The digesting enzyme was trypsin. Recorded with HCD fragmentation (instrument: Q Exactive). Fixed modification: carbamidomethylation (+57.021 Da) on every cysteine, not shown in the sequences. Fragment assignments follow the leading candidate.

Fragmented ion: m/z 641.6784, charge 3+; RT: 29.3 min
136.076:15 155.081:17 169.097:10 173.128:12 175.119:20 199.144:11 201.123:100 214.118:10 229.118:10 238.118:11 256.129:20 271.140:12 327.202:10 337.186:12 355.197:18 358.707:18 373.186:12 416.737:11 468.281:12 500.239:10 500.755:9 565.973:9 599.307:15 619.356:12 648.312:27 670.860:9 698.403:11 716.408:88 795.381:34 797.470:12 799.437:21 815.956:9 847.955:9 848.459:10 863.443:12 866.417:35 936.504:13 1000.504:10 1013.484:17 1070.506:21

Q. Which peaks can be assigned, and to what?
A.
175.119: y1
619.356: y5
716.408: y6
358.707: y6 2+
863.443: y7
1000.504: y8
500.755: y8 2+
670.860: y11 2+
847.955: y15 2+
229.118: b2
698.403: y6-H2O
936.504: y8-CH4SO
815.956: y15-CH4SO 2+
201.123: a2
155.081: internal PG
238.118: internal PGT-H2O
256.129: internal PGT
355.197: internal PGTV
468.281: internal PGTVI
848.459: y15 2+ iso1

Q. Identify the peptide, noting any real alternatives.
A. DIPGTVIVQHM[Oxidation]PPVFTR - secure

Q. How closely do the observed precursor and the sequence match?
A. The calculated value is m/z 641.6767, and the resulting error is +2.6 ppm.